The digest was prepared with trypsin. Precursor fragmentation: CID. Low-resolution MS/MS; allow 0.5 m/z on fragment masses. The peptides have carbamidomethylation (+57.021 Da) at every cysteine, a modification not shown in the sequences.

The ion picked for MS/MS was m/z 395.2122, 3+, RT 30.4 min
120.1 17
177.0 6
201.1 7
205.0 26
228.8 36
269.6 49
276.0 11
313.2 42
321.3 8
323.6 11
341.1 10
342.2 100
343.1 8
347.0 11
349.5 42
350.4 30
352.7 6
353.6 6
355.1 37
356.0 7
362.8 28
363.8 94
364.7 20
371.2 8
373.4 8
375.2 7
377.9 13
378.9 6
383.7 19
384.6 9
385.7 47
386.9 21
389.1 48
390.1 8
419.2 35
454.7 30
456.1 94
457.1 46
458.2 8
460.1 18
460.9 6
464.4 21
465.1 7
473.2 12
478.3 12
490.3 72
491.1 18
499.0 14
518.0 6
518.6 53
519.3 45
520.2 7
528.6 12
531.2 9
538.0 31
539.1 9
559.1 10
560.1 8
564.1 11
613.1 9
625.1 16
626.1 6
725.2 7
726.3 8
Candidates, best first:
1) FGAAIVSPEHR [99%]
Molecular formula: C53H82N16O15; Calculated monoisotopic mass: 1182.6146 Da; Precursor error: +0.2 ppm; Explained intensity: 37%; Backbone bonds with an ion: 7 of 10; Measured neutral mass: 1182.615 Da; Residues whose order the peaks leave open: P8-R11
Labelled peaks: [(490.3, "y9++"), (518.6, "y10++"), (269.6, "y4++"), (389.1, "parent-H2O+++"), (313.2, "y5++"), (419.2, "y7++"), (538.0, "y4"), (454.7, "y8++"), (362.8, "y6++"), (205.0, "b2"), (460.1, "b5"), (120.1, "Imm-F"), (625.1, "y5"), (276.0, "b3"), (347.0, "b4"), (323.6, "b7++"), (559.1, "b6"), (539.1, "y4 iso1"), (353.6, "y6-H2O++"), (626.1, "y5 iso1"), (177.0, "a2")]